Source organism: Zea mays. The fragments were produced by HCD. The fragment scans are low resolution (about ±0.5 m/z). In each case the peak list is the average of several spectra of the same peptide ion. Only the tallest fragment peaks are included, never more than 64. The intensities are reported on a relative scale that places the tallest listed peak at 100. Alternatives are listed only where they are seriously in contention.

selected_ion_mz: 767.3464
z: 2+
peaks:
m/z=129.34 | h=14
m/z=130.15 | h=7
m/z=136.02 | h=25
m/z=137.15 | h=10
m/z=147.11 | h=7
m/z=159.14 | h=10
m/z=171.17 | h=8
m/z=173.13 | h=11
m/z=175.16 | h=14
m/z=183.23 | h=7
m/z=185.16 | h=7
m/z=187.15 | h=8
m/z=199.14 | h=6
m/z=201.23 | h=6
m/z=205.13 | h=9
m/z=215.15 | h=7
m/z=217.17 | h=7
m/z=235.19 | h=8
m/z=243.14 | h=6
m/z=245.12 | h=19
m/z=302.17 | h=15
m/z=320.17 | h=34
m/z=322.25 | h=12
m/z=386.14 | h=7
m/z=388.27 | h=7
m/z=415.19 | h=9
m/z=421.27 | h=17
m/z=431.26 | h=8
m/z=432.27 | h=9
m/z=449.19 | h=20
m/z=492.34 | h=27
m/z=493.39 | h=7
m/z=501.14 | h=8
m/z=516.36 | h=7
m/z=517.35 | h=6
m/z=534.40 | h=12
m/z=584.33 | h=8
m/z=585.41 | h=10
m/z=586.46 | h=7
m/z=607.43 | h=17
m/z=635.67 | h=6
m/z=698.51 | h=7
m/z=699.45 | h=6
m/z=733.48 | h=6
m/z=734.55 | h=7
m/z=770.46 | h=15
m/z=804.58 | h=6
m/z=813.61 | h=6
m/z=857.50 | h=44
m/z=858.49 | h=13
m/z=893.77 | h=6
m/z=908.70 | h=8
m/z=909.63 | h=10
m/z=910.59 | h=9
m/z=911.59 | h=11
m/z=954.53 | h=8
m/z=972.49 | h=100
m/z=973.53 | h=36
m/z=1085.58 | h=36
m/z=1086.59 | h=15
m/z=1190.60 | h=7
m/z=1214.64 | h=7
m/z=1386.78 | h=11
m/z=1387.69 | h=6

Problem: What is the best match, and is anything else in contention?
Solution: FGDEIDSYDAVFR
Estimated confidence: confident, 99%

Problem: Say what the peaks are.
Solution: 136.02 is immonium Y | 175.16 is y1 | 187.15 is b2-H2O | 205.13 is b2 | 302.17 is b3-H2O | 320.17 is b3 | 322.25 is y2 | 421.27 is y3 | 431.26 is b4-H2O | 449.19 is b4 | 492.34 is y4 | 493.39 is y4 iso1 | 534.40 is a5 or y9-H2O++ | 607.43 is y5 | 770.46 is y6 | 857.50 is y7 | 858.49 is y7 iso1 | 954.53 is y8-H2O | 972.49 is y8 | 973.53 is y8 iso1 | 1085.58 is y9 | 1086.59 is y9 iso1 | 1214.64 is y10 | 1386.78 is y12 | 1387.69 is y12 iso1

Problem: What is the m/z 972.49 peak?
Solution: The signal at m/z 972.49 is annotated y8: the last 8 residues (DSYDAVFR), charge 1+.

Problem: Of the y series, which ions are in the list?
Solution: y1, y2, y3, y4, y5, y6, y7, y8, y9, y10 and y12.